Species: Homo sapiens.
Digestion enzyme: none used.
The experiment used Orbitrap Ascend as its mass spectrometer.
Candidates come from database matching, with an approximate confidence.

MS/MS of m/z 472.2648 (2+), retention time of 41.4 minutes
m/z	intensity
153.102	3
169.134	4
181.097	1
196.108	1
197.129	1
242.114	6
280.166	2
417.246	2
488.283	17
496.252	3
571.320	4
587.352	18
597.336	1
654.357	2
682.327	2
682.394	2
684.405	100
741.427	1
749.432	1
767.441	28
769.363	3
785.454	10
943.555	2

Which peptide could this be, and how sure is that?
#1 ASTPVAREL, probability 99%

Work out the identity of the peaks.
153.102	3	unknown
169.134	4	internal PV-CO
181.097	1	unknown
196.108	1	unknown
197.129	1	internal PV
242.114	6	b(3)-H2O
280.166	2	unknown
417.246	2	y(3)
488.283	17	y(4)
496.252	3	unknown
571.320	4	unknown
587.352	18	y(5)
597.336	1	unknown
654.357	2	unknown
682.327	2	unknown
682.394	2	unknown
684.405	100	y(6)
741.427	1	unknown
749.432	1	unknown
767.441	28	y(7)-H2O
769.363	3	unknown
785.454	10	y(7)
943.555	2	unknown

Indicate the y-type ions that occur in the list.
y3, y4, y5, y6 and y7.

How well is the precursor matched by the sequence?
Calculated m/z 472.2640 implies an error of +1.7 ppm.

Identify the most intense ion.
The signal at m/z 684.405 is annotated y(6): the last 6 residues (PVAREL), charge 1+.